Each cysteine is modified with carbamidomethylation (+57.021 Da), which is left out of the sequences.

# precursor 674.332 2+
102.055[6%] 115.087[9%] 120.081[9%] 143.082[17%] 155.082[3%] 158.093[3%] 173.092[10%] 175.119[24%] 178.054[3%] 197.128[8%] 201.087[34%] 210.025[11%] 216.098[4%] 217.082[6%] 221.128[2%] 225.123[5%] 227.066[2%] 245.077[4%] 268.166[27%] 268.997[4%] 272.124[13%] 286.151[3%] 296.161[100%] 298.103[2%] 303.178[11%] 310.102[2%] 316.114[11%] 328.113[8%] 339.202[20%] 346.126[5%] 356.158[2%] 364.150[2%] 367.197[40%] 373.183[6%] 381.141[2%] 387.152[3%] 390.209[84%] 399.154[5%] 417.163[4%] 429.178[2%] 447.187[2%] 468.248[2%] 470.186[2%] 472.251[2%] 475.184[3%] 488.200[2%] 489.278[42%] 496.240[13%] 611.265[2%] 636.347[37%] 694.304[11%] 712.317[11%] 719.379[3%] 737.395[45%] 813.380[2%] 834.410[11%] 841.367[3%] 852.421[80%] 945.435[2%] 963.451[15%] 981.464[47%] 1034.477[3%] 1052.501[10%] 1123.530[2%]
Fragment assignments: y1 (175.119), y2 (303.178), y3 (390.209), y4 (489.278), y5 (636.347), y6 (737.395), y7 (852.421), y8 (981.464), y9 (1052.501), y10 (1123.530), b2 (225.123), b3 (296.161), b4 (367.197), b5 (496.240), b6 (611.265), b7 (712.317), y1-NH3 (158.093), y2-NH3 (286.151), y3-NH3 (373.183), y4-NH3 (472.251), y6-H2O (719.379), y7-H2O (834.410), y8-H2O (963.451), b7-H2O (694.304), b8-H2O (841.367), a2 (197.128), a3 (268.166), a4 (339.202), a5 (468.248), internal AA-CO (115.087), internal AA (143.082), internal AE-CO (173.092), internal AE (201.087), internal SQ (216.098), internal DT (217.082), internal ED-H2O (227.066), internal ED (245.077), internal AAE (272.124), internal AED-H2O (298.103), internal AED (316.114), internal EDT-H2O (328.113), internal EDT (346.126), internal DTF (364.150), internal AAED (387.152), internal AEDT (417.163), immonium E (102.055), immonium F (120.081)
Match: [Gln->pyro-Glu]-QLAAEDTFVSQR
Assignment confidence: high
Not ruled out: none
Modified residues: cyclisation to pyroglutamate on the N-terminus | Molecular formula: C58H90N16O21 | Monoisotopic mass: 1346.6466 Da | Bond coverage: 10 of 11 | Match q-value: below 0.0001 | Observed mass: 1346.649 Da

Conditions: The study's record names Leishmania tarentolae and Trypanosoma cruzi cruzi. The proteins underwent trypsin digestion. MS used: Q Exactive.